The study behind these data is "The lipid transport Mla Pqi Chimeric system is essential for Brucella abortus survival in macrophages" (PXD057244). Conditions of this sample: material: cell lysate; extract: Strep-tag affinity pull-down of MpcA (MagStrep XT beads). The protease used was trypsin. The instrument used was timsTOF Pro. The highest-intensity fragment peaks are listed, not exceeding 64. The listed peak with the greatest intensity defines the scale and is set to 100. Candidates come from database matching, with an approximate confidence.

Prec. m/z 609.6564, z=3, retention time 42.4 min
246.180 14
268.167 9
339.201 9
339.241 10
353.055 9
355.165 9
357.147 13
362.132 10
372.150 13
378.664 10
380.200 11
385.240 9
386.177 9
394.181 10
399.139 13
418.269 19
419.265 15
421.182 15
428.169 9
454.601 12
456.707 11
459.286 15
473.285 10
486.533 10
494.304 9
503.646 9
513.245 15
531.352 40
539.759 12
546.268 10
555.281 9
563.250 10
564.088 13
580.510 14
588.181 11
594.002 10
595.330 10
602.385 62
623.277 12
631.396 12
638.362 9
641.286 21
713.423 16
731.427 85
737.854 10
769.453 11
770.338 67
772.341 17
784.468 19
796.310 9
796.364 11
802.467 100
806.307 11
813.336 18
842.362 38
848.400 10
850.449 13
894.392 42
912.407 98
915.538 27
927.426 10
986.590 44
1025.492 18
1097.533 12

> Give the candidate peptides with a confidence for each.
VGGPSDQEAALAEAIATVK (prob. 0.99)

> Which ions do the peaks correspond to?
246.180 (y2+); 380.200 (b5-H2O+); 418.269 (y4+); 531.352 (y5+); 602.385 (y6+); 623.277 (b7-H2O+); 641.286 (b7+); 713.423 (y7-H2O+); 731.427 (y7+); 770.338 (b8+); 784.468 (y8-H2O+); 802.467 (y8+); 894.392 (b10-H2O+); 912.407 (b10+); 915.538 (y9+); 986.590 (y10+); 1025.492 (b11+)

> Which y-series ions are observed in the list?
y2, y4, y5, y6, y7, y8, y9 and y10.

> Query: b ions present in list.
b7, b8, b10 and b11.

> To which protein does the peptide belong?
Thioredoxin (trx-2, Q579B4), residues 147 to 165.